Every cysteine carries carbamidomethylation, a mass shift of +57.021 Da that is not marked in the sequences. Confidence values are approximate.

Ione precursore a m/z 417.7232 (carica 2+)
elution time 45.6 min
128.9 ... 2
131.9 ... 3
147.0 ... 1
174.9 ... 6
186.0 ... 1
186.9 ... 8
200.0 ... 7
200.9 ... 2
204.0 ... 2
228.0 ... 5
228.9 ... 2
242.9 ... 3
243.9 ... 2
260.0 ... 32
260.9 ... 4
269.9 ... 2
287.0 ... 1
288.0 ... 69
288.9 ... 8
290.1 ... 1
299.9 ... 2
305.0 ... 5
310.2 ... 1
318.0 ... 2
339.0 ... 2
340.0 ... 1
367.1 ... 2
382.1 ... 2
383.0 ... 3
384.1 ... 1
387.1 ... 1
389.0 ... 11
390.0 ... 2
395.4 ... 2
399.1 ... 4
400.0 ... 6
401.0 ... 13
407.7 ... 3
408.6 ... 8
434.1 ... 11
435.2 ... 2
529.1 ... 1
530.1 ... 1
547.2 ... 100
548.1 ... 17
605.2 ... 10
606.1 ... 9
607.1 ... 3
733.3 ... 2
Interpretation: TWIETGK
Match probability: 99%
Mass error: +4.2 ppm | Protein match: D-alanyl-D-alanine endopeptidase (pbpG, P0AFI5) | Residues: 275-281 | Organism: Escherichia coli | Precursor neutral mass: 833.432 Da | Residues whose order the peaks leave open: T1-W2, G6-K7
Fragment matches:
128.9,y1-H2O
186.9,y2-NH3
204.0,y2
260.0,a2
288.0,b2
305.0,y3
383.0,b3-H2O
401.0,b3
408.6,prec-H2O²⁺
434.1,y4
435.2,y4 iso1
547.2,y5
548.1,y5 iso1

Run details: This one is from Escherichia coli. Sample details: material: cells. Proteins were proteolysed with trypsin. The measurements used LTQ Orbitrap Elite as the mass spectrometer and CID for fragmentation. The fragment scans are low resolution (about ±0.5 m/z).